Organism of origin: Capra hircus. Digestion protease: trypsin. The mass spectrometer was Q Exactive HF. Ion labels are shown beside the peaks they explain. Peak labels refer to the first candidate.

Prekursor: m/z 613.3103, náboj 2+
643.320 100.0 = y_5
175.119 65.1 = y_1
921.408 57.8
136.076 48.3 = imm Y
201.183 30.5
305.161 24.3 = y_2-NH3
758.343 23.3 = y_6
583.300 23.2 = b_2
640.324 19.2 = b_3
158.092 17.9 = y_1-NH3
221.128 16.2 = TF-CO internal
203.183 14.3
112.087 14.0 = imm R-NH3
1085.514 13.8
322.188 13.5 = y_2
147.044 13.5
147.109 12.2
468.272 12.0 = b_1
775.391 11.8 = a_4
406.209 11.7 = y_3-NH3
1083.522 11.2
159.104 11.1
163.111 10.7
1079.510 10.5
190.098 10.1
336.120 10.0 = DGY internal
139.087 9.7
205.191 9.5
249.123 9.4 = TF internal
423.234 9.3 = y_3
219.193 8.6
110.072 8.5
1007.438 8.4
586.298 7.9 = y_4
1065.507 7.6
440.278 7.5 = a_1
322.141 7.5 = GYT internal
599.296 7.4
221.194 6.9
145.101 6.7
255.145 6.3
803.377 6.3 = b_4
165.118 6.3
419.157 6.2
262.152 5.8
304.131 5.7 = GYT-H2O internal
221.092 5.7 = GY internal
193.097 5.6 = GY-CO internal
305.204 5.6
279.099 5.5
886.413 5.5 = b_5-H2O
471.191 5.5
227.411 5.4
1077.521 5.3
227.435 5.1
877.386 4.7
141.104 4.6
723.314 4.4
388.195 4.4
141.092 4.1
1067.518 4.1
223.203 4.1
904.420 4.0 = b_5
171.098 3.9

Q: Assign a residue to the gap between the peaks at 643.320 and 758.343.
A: Spacing 115.023 -> aspartate (D), residue mass 115.027.

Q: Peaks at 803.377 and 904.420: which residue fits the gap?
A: The step is 101.043; threonine (T) has residue mass 101.048 and matches it.

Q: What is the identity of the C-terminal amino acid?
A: Arginine [R].

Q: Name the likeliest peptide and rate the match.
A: (itraq8)-YDGYTFR
Match confidence: confident, 99%

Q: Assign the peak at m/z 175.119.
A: The peak at m/z 175.119 is assigned to y_1, which represents the last residue (R), charge 1+.

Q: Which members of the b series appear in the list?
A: b1, b2, b3, b4 and b5.

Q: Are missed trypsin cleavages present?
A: Zero.